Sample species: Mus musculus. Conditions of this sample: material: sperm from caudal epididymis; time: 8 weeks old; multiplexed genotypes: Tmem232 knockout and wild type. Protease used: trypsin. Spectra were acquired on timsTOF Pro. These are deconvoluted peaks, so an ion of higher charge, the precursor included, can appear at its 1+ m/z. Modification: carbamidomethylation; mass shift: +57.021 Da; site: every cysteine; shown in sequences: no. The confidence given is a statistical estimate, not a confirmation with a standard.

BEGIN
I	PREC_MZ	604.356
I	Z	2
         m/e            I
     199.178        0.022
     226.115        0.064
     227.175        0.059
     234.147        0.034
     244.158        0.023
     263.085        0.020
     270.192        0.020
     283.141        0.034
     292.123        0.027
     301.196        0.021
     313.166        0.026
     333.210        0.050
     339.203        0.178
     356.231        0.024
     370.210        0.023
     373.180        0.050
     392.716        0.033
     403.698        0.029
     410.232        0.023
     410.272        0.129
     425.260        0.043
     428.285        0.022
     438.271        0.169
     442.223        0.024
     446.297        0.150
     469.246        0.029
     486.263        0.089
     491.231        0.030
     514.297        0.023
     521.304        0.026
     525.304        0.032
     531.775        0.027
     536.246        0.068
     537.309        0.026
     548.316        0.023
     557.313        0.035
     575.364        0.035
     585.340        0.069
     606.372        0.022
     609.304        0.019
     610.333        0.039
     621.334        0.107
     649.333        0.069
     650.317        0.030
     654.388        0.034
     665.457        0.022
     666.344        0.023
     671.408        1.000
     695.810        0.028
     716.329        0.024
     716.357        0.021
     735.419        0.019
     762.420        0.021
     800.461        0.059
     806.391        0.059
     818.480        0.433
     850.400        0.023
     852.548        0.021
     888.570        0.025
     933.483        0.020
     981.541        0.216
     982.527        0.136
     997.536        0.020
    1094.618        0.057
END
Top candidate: ILYFPQIVSK (99%)
Formula: C60H94N12O14 | Calculated monoisotopic mass: 1206.7012 Da | Backbone bonds with an ion: 7 of 9 | Protein's organism: Mus musculus | Measured neutral mass: 1206.697 Da
Peak identities: 199.178 (a2), 227.175 (b2), 234.147 (y2), 333.210 (y3), 339.203 (int PQI), 428.285 (y4-H2O), 438.271 (int PQIV), 446.297 (y4), 525.304 (int PQIVS), 537.309 (b4), 654.388 (y6-NH3), 671.408 (y6), 762.420 (b6), 800.461 (y7-H2O), 818.480 (y7), 981.541 (y8), 1094.618 (y9)